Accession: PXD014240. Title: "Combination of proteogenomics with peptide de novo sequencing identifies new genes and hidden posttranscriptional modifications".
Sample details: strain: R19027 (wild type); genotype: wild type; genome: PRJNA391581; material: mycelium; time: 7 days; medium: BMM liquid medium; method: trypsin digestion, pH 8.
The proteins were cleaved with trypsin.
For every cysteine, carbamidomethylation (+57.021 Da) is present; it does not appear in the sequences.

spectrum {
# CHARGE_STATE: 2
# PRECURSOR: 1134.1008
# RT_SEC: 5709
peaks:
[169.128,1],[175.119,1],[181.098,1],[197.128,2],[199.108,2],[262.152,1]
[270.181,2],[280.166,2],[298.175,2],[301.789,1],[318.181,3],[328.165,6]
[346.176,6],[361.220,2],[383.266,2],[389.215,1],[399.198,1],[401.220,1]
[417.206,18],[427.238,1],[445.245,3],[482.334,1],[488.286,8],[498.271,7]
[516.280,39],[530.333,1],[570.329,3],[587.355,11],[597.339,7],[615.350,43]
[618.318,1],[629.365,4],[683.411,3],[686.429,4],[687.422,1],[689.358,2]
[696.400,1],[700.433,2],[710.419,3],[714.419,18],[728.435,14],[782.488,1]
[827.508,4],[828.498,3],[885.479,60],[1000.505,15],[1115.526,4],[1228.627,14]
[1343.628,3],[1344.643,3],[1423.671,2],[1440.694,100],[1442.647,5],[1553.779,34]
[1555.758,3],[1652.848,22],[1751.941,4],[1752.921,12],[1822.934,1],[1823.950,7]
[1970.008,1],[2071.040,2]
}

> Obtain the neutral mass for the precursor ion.
Take the m/z, subtract 1.00728, multiply what remains by 2, and you get 2266.187 Da.

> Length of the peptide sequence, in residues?
21 residues long.

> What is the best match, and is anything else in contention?
VPTFAVVLPDLDDPVAQEVSR (confidence 99%)

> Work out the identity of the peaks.
y1	175.119
int. PT-H2O	181.098
b2	197.128
int. PT	199.108
y2	262.152
a3	270.181
b3-H2O	280.166
b3	298.175
int. FAV	318.181
int. PTF-H2O	328.165
int. PTF	346.176
y3	361.220
int. AVVL	383.266
b4-H2O	427.238
b4	445.245
a5	488.286
b5-H2O	498.271
b5	516.280
a6	587.355
b6-H2O	597.339
b6	615.350
y5	618.318
y6	689.358
b7-H2O	696.400
b7	714.419
b8	827.508
y8	885.479
y9	1000.505
y10	1115.526
y11	1228.627
y12	1343.628
y13-NH3	1423.671
y13	1440.694
y14	1553.779
y15	1652.848
y16	1751.941
y17	1822.934
y18	1970.008
y19	2071.040

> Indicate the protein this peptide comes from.
Uncharacterized protein (SMACR_03978, A0A8S9A0S3), residues 1185 to 1205.

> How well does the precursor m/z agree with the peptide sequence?
Calc. m/z 1134.0995, error +1.1 ppm.